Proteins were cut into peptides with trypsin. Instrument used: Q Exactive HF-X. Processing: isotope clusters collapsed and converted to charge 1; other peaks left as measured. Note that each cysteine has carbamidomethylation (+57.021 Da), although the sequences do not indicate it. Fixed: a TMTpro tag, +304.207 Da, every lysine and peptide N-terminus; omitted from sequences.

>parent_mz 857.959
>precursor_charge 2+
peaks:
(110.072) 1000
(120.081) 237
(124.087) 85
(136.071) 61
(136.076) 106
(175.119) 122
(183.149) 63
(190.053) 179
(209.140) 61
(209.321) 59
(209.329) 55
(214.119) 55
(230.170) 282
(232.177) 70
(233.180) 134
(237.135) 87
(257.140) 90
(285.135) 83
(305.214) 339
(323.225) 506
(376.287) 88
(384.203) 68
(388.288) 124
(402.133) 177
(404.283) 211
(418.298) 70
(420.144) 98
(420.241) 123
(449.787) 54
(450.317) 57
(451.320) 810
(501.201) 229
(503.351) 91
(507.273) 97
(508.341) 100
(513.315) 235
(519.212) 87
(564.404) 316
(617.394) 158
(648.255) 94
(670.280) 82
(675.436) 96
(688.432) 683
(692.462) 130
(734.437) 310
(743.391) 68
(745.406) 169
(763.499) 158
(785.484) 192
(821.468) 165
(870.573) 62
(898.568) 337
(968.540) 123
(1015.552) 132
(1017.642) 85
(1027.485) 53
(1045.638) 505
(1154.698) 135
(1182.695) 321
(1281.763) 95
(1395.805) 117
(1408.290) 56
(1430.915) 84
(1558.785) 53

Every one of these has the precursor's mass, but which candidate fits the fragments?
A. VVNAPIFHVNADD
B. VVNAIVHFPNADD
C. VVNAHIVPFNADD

Option A. Ion types: b and y; matched: 12 for A, 7 for B and 7 for C.

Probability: 99%
What each peak is:
110.072	imm. H
120.081	imm. F
305.214	tag ion
376.287	a1
384.203	int FHV
404.283	b1
503.351	b2
617.394	b3
670.280	y6
688.432	b4
785.484	b5
870.573	a6
898.568	b6
1017.642	a7
1027.485	y9
1045.638	b7
1154.698	a8
1182.695	b8
1281.763	b9
1395.805	b10